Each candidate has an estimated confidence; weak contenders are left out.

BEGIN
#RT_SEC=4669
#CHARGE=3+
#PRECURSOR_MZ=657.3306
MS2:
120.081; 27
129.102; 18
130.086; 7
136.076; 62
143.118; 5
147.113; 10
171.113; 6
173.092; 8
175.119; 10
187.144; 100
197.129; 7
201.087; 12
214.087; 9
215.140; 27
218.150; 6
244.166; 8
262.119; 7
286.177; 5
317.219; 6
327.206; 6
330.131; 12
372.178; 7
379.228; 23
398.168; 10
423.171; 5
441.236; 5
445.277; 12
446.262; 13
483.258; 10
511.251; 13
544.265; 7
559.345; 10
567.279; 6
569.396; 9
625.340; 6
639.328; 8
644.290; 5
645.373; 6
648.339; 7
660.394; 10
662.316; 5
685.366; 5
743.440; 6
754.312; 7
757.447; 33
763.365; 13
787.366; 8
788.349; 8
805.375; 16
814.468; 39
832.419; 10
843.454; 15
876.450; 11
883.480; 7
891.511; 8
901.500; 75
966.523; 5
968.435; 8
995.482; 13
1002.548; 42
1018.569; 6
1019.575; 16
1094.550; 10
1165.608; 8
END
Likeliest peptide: TIAEEFNYTSGPTIEVAK
Confidence: 0.99
Runners-up: none found
Mods: none; Precursor mass error: +1.0 ppm; Share of listed intensity explained: 70%; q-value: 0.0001; Species: Pisum sativum
Matched peaks: immonium F at 120.081; y1-H2O+ at 129.102; y1-NH3+ at 130.086; immonium Y at 136.076; int. VA-CO at 143.118; y1+ at 147.113; int. VA at 171.113; int. AE-CO at 173.092; a2+ at 187.144; b2-H2O+ at 197.129; int. AE at 201.087; b2+ at 215.140; y2+ at 218.150; int. FN at 262.119; b3+ at 286.177; y3+ at 317.219; int. AEE at 330.131; y7++ at 379.228; int. PTIE at 441.236; y4+ at 446.262; b5+ at 544.265; y5+ at 559.345; y6+ at 660.394; y7+ at 757.447; b7-H2O+ at 787.366; b7-NH3+ at 788.349; b7+ at 805.375; y8+ at 814.468; y9+ at 901.500; b8+ at 968.435; y10+ at 1002.548; y11+ at 1165.608

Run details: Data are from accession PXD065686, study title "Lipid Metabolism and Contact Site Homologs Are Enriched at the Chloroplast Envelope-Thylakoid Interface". The sample was obtained from Lathyrus oleraceus. Recorded for this sample: material: chloroplast membrane fraction; extract: sucrose gradient membrane fraction, in-gel tryptic digest. Peptides were produced with trypsin as the protease. The mass spectrometer was Orbitrap Eclipse.